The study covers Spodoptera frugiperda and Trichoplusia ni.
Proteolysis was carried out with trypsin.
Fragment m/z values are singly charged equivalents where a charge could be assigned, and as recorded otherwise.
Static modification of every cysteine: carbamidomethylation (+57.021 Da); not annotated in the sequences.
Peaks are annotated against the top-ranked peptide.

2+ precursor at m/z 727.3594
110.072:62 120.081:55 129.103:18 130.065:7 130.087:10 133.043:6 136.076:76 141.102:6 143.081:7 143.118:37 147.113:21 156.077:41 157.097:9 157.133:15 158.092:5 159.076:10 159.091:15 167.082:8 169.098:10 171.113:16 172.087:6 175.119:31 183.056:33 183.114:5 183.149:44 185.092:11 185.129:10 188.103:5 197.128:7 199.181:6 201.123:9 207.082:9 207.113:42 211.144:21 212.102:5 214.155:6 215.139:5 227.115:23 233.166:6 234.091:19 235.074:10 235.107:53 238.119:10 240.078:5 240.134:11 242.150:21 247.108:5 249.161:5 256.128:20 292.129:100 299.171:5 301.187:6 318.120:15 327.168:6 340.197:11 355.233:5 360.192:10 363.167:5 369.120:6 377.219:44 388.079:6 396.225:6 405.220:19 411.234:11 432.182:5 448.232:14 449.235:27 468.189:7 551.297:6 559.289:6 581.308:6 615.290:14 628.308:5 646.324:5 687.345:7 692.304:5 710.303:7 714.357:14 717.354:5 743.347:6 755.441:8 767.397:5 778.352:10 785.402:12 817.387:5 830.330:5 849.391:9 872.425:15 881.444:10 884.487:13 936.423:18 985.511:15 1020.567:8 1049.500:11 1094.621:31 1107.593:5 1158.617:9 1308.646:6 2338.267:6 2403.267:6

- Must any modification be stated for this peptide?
  Yes, the peptide is modified: oxidation on M10.

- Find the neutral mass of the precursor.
  1452.704 Da. Working: subtract the proton mass 1.00728 from the m/z, then multiply by 2.

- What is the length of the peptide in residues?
  A total of 14 residues.

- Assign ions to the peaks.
  110.07 [imm H], 136.08 [imm Y], 156.08 [y1], 207.11 [a2], 227.12 [y2], 235.11 [b2], 242.15 [internal-AGI], 292.13 [b3], 340.20 [y3], 355.23 [internal-AGIL], 411.23 [y4], 551.30 [y6-CH4SO], 615.29 [y6], 714.36 [y7-CH4SO], 778.35 [y7], 849.39 [y8], 872.43 [y9-CH4SO], 936.42 [y9], 985.51 [y10-CH4SO], 1049.50 [y10]

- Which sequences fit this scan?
  YAGILSAYGM(+15.99)ALAH
Confidence in the match: secure, 99%
Other candidates: -

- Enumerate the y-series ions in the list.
  y1, y2, y3, y4, y6, y7, y8, y9 and y10.

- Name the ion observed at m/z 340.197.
  Assignment for m/z 340.197: y3, i.e. the last 3 residues (LAH), charge 1+.

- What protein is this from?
  5-oxoprolinase (LOC118277597, A0A9R0DSK5, Spodoptera frugiperda), residues 517 to 530 (shared; other genes: 2).

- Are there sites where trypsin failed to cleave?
  No, none.